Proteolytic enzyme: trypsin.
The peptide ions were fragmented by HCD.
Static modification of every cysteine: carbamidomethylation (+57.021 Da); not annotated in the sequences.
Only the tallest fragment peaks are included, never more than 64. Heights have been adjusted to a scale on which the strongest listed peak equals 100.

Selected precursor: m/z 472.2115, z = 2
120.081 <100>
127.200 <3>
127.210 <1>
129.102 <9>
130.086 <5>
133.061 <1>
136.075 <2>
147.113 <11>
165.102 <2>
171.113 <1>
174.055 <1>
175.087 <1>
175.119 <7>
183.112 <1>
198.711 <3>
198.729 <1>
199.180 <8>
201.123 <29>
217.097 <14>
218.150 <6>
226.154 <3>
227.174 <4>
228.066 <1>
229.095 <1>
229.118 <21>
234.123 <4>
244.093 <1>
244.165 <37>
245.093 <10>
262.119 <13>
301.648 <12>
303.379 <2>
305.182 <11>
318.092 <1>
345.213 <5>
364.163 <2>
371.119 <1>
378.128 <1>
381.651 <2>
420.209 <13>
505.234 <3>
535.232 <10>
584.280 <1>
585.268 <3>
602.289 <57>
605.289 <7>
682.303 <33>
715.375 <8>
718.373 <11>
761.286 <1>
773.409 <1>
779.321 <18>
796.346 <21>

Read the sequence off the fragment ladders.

Precursor m/z 472.2115 at 2+ works out to 942.408 Da neutral mass.

y series, reading in from the C-terminus, initial value water plus a proton (19.018):
y1 147.113: +128.095 = K
y2 218.150: +71.037 = A
y3 305.182: +87.032 = S
y4 420.209: +115.027 = D
y5 535.232: +115.023 = D
y6 682.303: +147.071 = F
y7 796.346: +114.043 = N
Going from the last y ion to the whole peptide (MH+): 147.07 = F

Matched to FNFDDSAK, 942.408 Da calc.

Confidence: almost certain, 99%
Fragment annotation: imm(F) (120.081), y1-18 (129.102), y1-17 (130.086), y1 (147.113), y2-17 (201.123), y2 (218.150), a2 (234.123), b2-17 (245.093), b2 (262.119), y3 (305.182), internal DDS (318.092), internal FDD (378.128), y4 (420.209), y5 (535.232), y6 (682.303), y7-17 (779.321), y7 (796.346)